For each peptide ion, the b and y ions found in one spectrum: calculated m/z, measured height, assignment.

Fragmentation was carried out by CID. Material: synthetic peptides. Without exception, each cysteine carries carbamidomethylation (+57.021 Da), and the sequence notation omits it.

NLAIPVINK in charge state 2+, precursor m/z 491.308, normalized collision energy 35
228.134	40	b2
261.156	2	y2
299.171	39	b3
374.240	1	y3
412.255	51	b4
434.287	2	y8^2
473.308	4	y4
570.361	80	y5
683.445	47	y6
721.461	2	b7
754.482	100	y7

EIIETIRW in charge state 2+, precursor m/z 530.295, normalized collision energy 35
205.097	39	y1
243.134	45	b2
352.690	2	y5^2
356.218	8	b3
361.198	92	y2
409.232	53	y6^2
428.250	7	b7^2
465.774	4	y7^2
474.282	45	y3
485.261	9	b4
575.330	100	y4
586.308	6	b5
699.392	3	b6
704.373	97	y5
817.457	58	y6
855.493	35	b7
930.541	4	y7

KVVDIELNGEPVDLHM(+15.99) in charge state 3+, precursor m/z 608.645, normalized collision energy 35
228.171	1	b2
303.112	2	y2
327.239	3	b3
364.176	72	y6^2
399.242	2	b7^2
416.196	6	y3
428.697	2	y7^2
442.266	3	b4
456.263	3	b8^2
457.208	2	y8^2
484.774	5	b9^2
514.229	4	y9^2
531.223	9	y4
549.295	47	b10^2
555.350	17	b5
570.771	4	y10^2
630.292	5	y5
635.293	6	y11^2
647.356	3	b12^2
684.393	9	b6
691.835	1	y12^2
704.870	4	b13^2
727.344	100	y6
749.348	2	y13^2
761.412	3	b14^2
797.477	7	b7
798.882	3	y14^2
829.941	12	b15^2
848.417	1	y15^2
856.387	3	y7
911.520	5	b8
913.408	4	y8
968.541	3	b9
1097.584	20	b10

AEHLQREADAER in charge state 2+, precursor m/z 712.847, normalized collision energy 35
338.146	6	b3
375.199	65	y3
451.230	2	b4
468.238	1	b8^2
490.226	2	y4
525.752	7	b9^2
561.263	11	y5
579.289	2	b5
612.808	72	y10^2
625.792	4	b11^2
677.329	1	y11^2
690.305	18	y6
735.390	3	b6
846.406	1	y7
864.432	9	b7
935.469	4	b8
1050.496	100	b9
1121.533	2	b10
1250.576	25	b11